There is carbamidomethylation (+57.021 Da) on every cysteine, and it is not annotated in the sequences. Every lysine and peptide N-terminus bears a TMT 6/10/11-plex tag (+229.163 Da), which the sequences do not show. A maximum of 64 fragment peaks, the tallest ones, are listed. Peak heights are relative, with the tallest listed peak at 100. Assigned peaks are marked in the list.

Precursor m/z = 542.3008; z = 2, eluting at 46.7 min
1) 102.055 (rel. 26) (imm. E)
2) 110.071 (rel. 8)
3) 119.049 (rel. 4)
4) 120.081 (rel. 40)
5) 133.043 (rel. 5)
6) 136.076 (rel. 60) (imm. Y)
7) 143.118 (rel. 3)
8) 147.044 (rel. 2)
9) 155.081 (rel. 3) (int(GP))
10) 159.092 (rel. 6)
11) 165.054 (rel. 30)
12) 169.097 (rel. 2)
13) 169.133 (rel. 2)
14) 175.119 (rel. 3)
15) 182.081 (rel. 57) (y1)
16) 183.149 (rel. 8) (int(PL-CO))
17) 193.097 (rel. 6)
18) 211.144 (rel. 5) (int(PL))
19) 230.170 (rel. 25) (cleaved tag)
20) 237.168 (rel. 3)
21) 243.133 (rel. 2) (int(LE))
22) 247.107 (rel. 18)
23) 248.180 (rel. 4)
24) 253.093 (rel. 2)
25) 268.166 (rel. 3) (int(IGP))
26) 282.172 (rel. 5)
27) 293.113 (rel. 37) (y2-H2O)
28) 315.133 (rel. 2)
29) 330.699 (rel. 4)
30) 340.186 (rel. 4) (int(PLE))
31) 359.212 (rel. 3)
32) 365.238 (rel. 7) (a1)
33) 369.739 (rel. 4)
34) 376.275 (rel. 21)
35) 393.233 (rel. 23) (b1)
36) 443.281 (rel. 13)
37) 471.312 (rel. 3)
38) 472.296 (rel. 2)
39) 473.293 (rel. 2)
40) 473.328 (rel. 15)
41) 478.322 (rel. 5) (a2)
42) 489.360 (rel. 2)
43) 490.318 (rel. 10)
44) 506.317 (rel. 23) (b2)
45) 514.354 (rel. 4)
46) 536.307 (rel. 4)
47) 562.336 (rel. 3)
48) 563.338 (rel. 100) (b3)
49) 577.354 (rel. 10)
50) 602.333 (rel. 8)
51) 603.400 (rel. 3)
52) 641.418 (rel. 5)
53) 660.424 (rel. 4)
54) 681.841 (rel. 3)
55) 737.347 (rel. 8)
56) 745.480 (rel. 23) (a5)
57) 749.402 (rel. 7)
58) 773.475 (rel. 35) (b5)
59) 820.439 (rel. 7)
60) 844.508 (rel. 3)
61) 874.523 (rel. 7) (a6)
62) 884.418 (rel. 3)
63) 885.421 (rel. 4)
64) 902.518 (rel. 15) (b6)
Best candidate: YIGPLEY
P(correct): 95%
PTMs: only the fixed ones; Theoretical neutral mass: 1082.5851 Da; Precursor mass error: +1.8 ppm; Share of listed intensity explained: 61%; Bond coverage: 5 of 6; Measured neutral mass: 1082.587 Da; Stretches of unproven order: P4-L5

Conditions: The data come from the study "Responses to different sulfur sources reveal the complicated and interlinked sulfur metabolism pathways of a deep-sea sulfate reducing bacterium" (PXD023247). The sample was taken from Oceanidesulfovibrio marinus. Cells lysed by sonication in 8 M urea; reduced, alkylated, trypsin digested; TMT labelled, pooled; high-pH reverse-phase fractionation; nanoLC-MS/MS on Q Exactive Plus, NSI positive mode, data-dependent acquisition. The sample: run type: fraction series; strain: CS1; material: cells. Proteins were cut into peptides with trypsin. Instrument: Q Exactive Plus, HCD.